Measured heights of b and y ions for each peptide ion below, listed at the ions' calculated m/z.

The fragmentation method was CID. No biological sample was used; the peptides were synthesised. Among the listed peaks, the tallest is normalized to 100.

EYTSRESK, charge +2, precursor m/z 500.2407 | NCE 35
234.145 69 y2
354.188 15 y6++
435.719 46 y7++
606.321 15 y5
707.368 54 y6
766.337 100 b6
853.369 23 b7

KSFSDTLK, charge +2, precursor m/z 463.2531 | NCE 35
147.113 5 y1
216.134 3 b2
260.197 2 y2
355.690 1 y6++
361.245 33 y3
363.203 1 b3
390.200 2 b7++
399.206 1 y7++
476.271 1 y4
563.304 6 y5
565.262 21 b5
666.309 2 b6
710.372 27 y6
779.393 21 b7
797.404 100 y7

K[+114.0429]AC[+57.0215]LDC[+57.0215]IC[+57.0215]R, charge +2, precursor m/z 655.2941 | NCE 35
314.182 23 b2
335.150 18 y2
431.681 1 b6++
448.234 9 y3
474.213 18 b3
498.707 1 y7++
534.225 2 y8++
587.297 19 b4
608.264 43 y4
702.324 21 b5
723.291 44 y5
836.375 36 y6
862.355 5 b6
975.439 15 b7
996.406 100 y7
1067.443 15 y8
1135.469 10 b8

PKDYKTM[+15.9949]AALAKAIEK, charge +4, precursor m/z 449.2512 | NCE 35
147.113 5 y1
226.155 10 b2
230.642 2 y4++
258.169 4 y7+++
276.155 3 y2
294.689 2 y5++
305.527 1 y9+++
316.674 4 b5++
317.825 1 b8+++
330.208 2 y6++
341.182 24 b3
367.198 4 b6++
379.199 1 b10+++
386.750 3 y7++
388.222 7 y11+++
389.239 6 y3
402.878 3 b11+++
422.269 6 y8++
430.920 24 y12+++
440.715 25 b7++
457.787 6 y9++
460.277 14 y4
469.255 4 b13+++
476.234 4 b8++
485.274 100 y13+++
504.245 7 b4
506.950 4 b14+++
511.752 7 b9++
523.617 77 y14+++
531.305 10 y10++
549.964 13 b15+++
566.315 23 y15+++
568.294 10 b10++
581.829 18 y11++
588.372 10 y5
603.813 13 b11++
632.340 5 b5
645.876 6 y12++
659.409 5 y6
667.860 3 b12++
703.379 2 b13++
727.408 4 y13++
733.388 1 b6
759.921 4 b14++
772.493 3 y7
784.921 2 y14++

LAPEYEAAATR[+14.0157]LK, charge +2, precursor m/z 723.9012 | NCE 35
260.197 1 y2
430.314 2 y3
518.793 6 y9++
531.361 3 y4
574.287 2 b5
594.306 3 b11++
602.398 10 y5
631.841 100 y11++
650.848 2 b12++
667.359 9 y12++
673.436 5 y6
703.330 2 b6
744.473 6 y7
845.404 2 b8
873.515 6 y8
916.441 1 b9
1036.579 4 y9
1187.605 2 b11
1262.674 2 y11
1300.690 2 b12